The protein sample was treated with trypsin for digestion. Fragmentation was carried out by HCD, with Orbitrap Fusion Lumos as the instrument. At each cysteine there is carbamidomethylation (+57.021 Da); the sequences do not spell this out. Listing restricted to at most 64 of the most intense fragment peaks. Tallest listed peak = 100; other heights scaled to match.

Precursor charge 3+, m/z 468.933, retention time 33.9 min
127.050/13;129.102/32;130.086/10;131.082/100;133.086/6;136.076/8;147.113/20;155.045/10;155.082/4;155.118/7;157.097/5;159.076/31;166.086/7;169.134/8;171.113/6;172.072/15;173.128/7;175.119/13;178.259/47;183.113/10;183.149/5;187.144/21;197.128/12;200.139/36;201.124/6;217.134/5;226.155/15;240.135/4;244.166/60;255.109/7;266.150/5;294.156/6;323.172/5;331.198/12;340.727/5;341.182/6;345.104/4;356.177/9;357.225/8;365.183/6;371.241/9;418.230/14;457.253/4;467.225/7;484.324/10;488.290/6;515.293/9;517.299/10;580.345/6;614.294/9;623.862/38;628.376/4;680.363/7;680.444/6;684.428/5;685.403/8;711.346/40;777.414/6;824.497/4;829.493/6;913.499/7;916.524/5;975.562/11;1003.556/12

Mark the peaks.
{"129.102": "y1-H2O", "130.086": "y1-NH3", "131.082": "a2", "136.076": "immonium Y", "147.113": "y1", "157.097": "y3-H2O²⁺", "159.076": "b2", "173.128": "internal SI-CO", "183.113": "internal SI-H2O", "201.124": "internal SI", "226.155": "y2-H2O", "244.166": "y2", "331.198": "y3", "341.182": "b4-H2O", "357.225": "internal SIR", "418.230": "y4", "515.293": "b5", "517.299": "y5", "580.345": "y10²⁺", "623.862": "y11²⁺", "628.376": "b6", "680.363": "y6", "777.414": "y7"}

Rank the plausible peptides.
SASIRIPYVSSPK
Posterior probability: 0.99

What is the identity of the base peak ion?
Ion a2 is the peak at m/z 131.082: the first 2 residues (SA), charge 1+, minus CO.

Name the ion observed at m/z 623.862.
The ion y11²⁺ gives the peak at m/z 623.862; it corresponds to the last 11 residues (SIRIPYVSSPK), charge 2+.

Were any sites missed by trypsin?
Missed after R5; count 1.

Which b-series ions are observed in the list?
b2, b5 and b6.